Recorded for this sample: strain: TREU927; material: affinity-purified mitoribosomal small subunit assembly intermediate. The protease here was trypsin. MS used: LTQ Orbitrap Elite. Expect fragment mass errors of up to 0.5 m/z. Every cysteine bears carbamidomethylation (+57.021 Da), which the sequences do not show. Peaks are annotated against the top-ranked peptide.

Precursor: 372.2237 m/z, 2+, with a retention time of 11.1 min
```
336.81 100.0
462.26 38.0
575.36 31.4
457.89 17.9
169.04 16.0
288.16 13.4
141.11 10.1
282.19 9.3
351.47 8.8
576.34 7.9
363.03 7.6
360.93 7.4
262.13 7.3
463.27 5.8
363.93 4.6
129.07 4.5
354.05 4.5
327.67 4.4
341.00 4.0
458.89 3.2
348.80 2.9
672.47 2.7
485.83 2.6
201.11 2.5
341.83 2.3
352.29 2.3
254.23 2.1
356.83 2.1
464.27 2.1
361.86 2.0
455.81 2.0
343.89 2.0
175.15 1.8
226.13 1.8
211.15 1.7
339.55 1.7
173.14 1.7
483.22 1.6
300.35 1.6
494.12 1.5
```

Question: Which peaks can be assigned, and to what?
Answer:
175.15 → y1
262.13 → y2
462.26 → y4
575.36 → y5
288.16 → y5^2
672.47 → y6
336.81 → y6^2
169.04 → b2
282.19 → b3
141.11 → a2
254.23 → a3
463.27 → y4 isotope
576.34 → y5 isotope

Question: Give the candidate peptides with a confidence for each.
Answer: APISLSR (very strong, 98%)

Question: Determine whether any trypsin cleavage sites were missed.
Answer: No missed cleavages.

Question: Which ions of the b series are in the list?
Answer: b2 and b3.